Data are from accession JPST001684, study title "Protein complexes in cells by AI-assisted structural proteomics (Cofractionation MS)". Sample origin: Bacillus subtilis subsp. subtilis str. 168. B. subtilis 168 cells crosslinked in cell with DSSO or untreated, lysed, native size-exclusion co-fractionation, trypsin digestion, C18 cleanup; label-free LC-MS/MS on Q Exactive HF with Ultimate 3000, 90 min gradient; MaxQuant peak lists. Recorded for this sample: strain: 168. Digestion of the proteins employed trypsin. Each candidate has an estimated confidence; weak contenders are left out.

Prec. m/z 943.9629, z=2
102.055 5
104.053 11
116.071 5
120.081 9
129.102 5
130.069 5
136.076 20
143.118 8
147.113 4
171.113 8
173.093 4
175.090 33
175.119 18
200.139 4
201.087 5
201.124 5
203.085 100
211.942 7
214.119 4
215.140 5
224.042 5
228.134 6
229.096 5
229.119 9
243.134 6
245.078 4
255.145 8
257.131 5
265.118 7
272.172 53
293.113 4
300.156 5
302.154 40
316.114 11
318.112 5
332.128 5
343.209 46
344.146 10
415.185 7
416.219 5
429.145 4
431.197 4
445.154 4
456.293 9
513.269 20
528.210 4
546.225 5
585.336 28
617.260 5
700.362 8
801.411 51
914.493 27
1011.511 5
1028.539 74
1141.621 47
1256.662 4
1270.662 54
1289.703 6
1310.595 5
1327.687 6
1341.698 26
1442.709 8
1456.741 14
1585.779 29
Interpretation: MAVEDAELNITDEIAPR
Confidence: very strong, 99%
Alternatives: nothing close
PTMs: none
Error: +1.1 ppm
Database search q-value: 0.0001
Protein match: 3-oxoacyl-[acyl-carrier-protein] synthase 2 (SC09_Contig19orf00429, A0A0D1IRV2)
Location: 84-100
Precursor neutral mass: 1885.911 Da
Order not fixed by the main ion series: M1-A2
Peak annotations:
102.055 5 E immonium
104.053 11 M immonium
116.071 5 n/a
120.081 9 n/a
129.102 5 n/a
130.069 5 n/a
136.076 20 n/a
143.118 8 int AV-CO
147.113 4 n/a
171.113 8 int AV
173.093 4 int AE-CO
175.090 33 a2
175.119 18 y1
200.139 4 int LN-CO
201.087 5 int AE
201.124 5 int VE-CO
203.085 100 b2
211.942 7 n/a
214.119 4 n/a
215.140 5 int IT
224.042 5 n/a
228.134 6 int LN
229.096 5 n/a
229.119 9 int VE
243.134 6 int EL
245.078 4 int ED
255.145 8 y2-NH3
257.131 5 n/a
265.118 7 n/a
272.172 53 y2
293.113 4 n/a
300.156 5 int AVE
302.154 40 b3
316.114 11 int EDA
318.112 5 n/a
332.128 5 n/a
343.209 46 y3
344.146 10 int VED
415.185 7 int AVED
416.219 5 n/a
429.145 4 n/a
431.197 4 b4
445.154 4 int EDAE
456.293 9 y4
513.269 20 n/a
528.210 4 b5-H2O
546.225 5 b5
585.336 28 y5
617.260 5 b6
700.362 8 y6
801.411 51 y7
914.493 27 y8
1011.511 5 y9-NH3
1028.539 74 y9
1141.621 47 y10
1256.662 4 n/a
1270.662 54 y11
1289.703 6 n/a
1310.595 5 n/a
1327.687 6 n/a
1341.698 26 y12
1442.709 8 n/a
1456.741 14 y13
1585.779 29 y14